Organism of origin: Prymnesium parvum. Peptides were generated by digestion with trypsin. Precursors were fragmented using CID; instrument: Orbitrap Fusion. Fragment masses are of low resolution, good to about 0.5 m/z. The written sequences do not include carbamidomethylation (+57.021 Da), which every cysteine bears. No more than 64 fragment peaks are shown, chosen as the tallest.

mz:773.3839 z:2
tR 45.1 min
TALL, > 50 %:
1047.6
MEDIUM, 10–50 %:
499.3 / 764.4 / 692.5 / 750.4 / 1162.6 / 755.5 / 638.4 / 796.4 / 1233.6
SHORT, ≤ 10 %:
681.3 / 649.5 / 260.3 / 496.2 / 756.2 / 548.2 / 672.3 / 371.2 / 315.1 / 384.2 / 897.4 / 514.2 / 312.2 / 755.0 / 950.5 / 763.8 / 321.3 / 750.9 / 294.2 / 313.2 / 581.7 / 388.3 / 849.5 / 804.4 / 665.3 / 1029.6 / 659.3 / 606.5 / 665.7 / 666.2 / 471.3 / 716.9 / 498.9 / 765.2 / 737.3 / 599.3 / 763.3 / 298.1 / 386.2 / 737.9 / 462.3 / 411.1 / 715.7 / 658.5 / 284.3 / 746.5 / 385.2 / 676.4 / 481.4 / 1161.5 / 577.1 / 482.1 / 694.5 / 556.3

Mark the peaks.
* 388.3 = y4
* 548.2 = y5 +C
* 649.5 = y6 +T
* 750.4 = y7 +T
* 849.5 = y8 +V
* 950.5 = y9 +T
* 1047.6 = y10 +P
* 1162.6 = y11 +D
* 1233.6 = y12 +A
* 681.3 = y13++ +Q
* 716.9 = y14++ +A
* 384.2 = b4
* 499.3 = b5 +D
* 796.4 = b8 +PTV
* 897.4 = b9 +T
* 371.2 = y4-NH3
* 1029.6 = y10-H2O
* 471.3 = a5
* 764.4 = precursor-H2O++

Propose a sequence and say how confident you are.
LAQADPTVTTCGGVR
Posterior probability: 0.99